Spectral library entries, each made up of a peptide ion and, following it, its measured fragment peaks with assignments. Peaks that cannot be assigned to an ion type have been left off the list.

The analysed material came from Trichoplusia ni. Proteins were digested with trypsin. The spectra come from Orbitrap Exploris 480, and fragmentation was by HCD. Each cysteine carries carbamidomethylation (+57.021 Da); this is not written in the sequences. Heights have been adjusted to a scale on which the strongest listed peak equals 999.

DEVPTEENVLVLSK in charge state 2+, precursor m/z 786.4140
129.10 38 y1-H2O
147.11 72 y1
171.11 132 internal PT-CO
181.10 43 internal PT-H2O
199.11 122 internal PT
216.14 29 y2-H2O
217.08 410 a2
234.15 161 y2
245.08 999 b2
310.14 56 internal PTE-H2O
328.15 64 internal PTE
344.15 65 b3
347.23 156 y3
446.30 110 y4
457.20 56 internal PTEE
559.38 96 y5
571.24 71 internal PTEEN
614.85 453 y11²⁺
653.29 53 b6-H2O
658.45 32 y6
670.31 172 internal PTEENV
772.50 71 y7
901.54 84 y8
1030.58 126 y9
1113.62 27 y10-H2O
1131.63 162 y10
1210.67 35 y11-H2O
1228.69 383 y11
Confidence in the match: almost certain

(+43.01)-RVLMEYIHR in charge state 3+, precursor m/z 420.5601
136.08 999 immonium Y
156.59 162 y2²⁺
157.11 68 y1-H2O
158.09 46 y1-NH3
175.12 510 y1
200.12 89 b1
213.14 76 y3²⁺
251.15 51 internal IH
271.19 124 a2
282.16 37 b2-NH3
294.17 58 y2-H2O
295.15 147 y2-NH3
299.18 269 b2
312.18 687 y2
350.19 44 y5-H2O²⁺
384.27 115 a3
395.24 79 b3-NH3
412.27 709 b3
425.26 560 y3
515.31 155 a4
543.31 474 b4
588.33 509 y4
644.36 165 a5
655.33 79 b5-NH3
672.35 644 b5
699.36 122 y5-H2O
717.37 272 y5
807.42 68 a6
835.42 147 b6
848.41 68 y6
Confidence in the match: highly likely

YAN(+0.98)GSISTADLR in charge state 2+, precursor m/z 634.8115
136.08 999 immonium Y
145.06 44 internal GS
173.06 26 internal N(+0.98)G
173.13 37 internal SI-CO
175.12 82 y1
187.07 18 internal AN(+0.98)
201.13 22 internal SI
207.11 601 a2
235.11 193 b2
242.08 74 internal N(+0.98)GS-H2O
244.09 21 internal AN(+0.98)G
260.09 72 internal N(+0.98)GS
288.20 545 y2
345.18 25 internal GSIS
373.17 17 internal N(+0.98)GSI
403.23 35 y3
474.27 51 y4
553.28 20 y11²⁺
575.32 123 y5
662.35 622 y6
775.44 200 y7
862.47 168 y8
901.48 19 y9-H2O
919.49 237 y9
1016.50 65 y10-H2O
1017.50 66 y10-NH3
1034.52 690 y10
1087.55 31 y11-H2O
1105.56 193 y11
Confidence in the match: almost certain

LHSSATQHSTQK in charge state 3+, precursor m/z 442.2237
129.10 731 y1-H2O
130.09 293 y1-NH3
147.08 155 internal SS-CO
147.11 382 y1
157.06 112 internal SS-H2O
175.07 150 internal SS
223.16 445 a2
225.10 222 internal HS
251.15 999 b2
257.16 90 y2-H2O
258.15 170 y2-NH3
300.66 137 y5²⁺
338.18 100 b3
376.22 118 y3
404.53 376 y11³⁺
450.73 92 y8²⁺
454.21 106 internal TQHS
463.25 387 y4
494.25 136 y9²⁺
528.76 79 y10-H2O²⁺
537.77 257 y10²⁺
579.29 81 b6-H2O
597.30 80 b6
600.31 389 y5
711.35 114 y6-NH3
728.37 77 y6
829.42 140 y7
900.45 99 y8
Confidence in the match: almost certain